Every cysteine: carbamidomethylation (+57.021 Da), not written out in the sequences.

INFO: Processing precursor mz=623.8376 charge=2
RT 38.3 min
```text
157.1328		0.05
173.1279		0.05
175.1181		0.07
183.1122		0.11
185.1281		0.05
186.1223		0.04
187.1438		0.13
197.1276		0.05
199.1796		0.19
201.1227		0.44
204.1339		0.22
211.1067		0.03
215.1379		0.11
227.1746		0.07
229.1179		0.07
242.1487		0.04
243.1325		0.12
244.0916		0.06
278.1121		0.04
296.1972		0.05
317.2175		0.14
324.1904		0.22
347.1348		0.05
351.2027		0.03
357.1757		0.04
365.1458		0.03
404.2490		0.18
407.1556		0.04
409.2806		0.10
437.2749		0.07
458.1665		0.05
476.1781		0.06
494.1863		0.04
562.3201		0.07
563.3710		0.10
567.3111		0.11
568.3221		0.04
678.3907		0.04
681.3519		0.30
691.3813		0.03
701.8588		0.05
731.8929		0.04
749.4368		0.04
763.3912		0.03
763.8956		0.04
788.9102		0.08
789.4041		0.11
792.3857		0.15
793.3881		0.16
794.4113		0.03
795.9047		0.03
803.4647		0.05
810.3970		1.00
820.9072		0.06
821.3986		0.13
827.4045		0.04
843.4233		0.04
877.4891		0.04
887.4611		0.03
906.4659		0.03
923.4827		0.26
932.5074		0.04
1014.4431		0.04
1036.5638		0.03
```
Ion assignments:
  204.1339 y2 +GK
  317.2175 y3 +L
  404.2490 y4 +S
  567.3111 y5 +Y
  681.3519 y6 +N
  810.3970 y7 +E
  923.4827 y8 +I
  1036.5638 y9 +L
  568.3221 y10^2+ +V
  211.1067 b2 +[Gln->pyro-Glu]-QV
  324.1904 b3 +L
  437.2749 b4 +I
  843.4233 b7 +ENY
  186.1223 y2-18
  792.3857 y7-18
  183.1122 a2
  296.1972 a3
  409.2806 a4
  173.1279 internal-SL-28
  199.1796 internal-LI-28
  201.1227 internal-SL
  215.1379 internal-IE-28
  227.1746 internal-LI
  243.1325 internal-IE
  244.0916 internal-EN
  278.1121 internal-NY
  347.1348 internal-NYS-18
  357.1757 internal-IEN
  365.1458 internal-NYS
  407.1556 internal-ENY
  494.1863 internal-ENYS
  793.3881 y7-18 13C
Candidate peptides: {"[Gln->pyro-Glu]-QVLIENYSLGK": "very high"}
PTMs: cyclisation to pyroglutamate on the N-terminus
Calculated mass: 1245.6605 Da
Precursor error: +0.1 ppm
Share of listed intensity explained: 72%
Order not fixed by the main ion series: G10-K11

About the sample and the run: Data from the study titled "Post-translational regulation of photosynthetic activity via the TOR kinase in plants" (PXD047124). The sample was obtained from Nicotiana benthamiana. The peptides come from proteins digested with trypsin. Instrument: Q Exactive (fragmentation by HCD).